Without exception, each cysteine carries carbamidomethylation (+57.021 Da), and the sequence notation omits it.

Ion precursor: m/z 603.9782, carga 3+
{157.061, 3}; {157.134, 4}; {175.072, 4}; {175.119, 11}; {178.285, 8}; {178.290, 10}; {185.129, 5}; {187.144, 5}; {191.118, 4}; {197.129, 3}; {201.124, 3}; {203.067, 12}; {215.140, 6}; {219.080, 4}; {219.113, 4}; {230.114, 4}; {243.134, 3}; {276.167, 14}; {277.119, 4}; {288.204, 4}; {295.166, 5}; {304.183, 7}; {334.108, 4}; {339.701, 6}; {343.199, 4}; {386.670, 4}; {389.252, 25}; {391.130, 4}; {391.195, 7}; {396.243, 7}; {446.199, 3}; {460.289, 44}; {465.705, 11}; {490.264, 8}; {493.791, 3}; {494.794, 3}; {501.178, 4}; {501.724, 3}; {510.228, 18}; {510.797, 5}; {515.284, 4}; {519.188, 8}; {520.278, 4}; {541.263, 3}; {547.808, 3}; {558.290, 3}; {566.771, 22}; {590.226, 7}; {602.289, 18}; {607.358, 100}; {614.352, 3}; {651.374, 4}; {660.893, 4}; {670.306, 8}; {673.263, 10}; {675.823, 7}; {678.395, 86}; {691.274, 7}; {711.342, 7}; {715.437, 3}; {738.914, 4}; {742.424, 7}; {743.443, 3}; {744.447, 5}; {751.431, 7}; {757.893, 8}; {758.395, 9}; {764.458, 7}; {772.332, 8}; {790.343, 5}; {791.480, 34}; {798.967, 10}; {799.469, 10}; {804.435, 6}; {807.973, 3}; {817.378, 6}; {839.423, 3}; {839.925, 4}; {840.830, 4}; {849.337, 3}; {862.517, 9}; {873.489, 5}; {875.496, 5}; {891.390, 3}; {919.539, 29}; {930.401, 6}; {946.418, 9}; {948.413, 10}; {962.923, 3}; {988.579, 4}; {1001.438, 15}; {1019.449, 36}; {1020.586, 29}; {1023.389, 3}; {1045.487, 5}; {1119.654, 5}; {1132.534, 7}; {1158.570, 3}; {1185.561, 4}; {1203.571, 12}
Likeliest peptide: SDMGGAATVTGALAFAITR
ID confidence: confident, 99%
Modified residues: none
Intensity explained: 66%
Backbone bonds with an ion: 16 of 18
Annotation: 607.358: y5; 678.395: y6; 460.289: y4; 1019.449: b12; 791.480: y7; 919.539: y9; 1020.586: y10; 389.252: y3; 1001.438: b12-H2O; 276.167: y2; 1203.571: b14; 203.067: b2; 175.119: y1; 673.263: b8-H2O; 948.413: b11; 862.517: y8; 519.188: b6; 772.332: b9-H2O; 590.226: b7; 691.274: b8; 1132.534: b13; 304.183: y5++; 396.243: y7++; 930.401: b11-H2O; 215.140: internal-IT; 339.701: y6++; 804.435: y17++; 510.797: y10++; 790.343: b9; 185.129: internal-AL; 187.144: internal-IT-CO; 1119.654: y11; 230.114: internal-TGA; 175.072: a2; 157.134: internal-AL-CO; 1185.561: b14-H2O; 391.130: b4; 191.118: internal-AF-CO; 334.108: b3; 738.914: y16++; 501.178: b6-H2O; 219.113: internal-AF; 343.199: internal-AATV; 891.390: b10; 201.124: internal-TV; 197.129: internal-IT-H2O

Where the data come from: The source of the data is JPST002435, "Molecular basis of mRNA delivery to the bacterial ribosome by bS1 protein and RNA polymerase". The origin of the sample is Escherichia coli. The sample: fraction: peptide SEC fraction 9. Proteolysis: trypsin. Instrument: Orbitrap Fusion Lumos, HCD.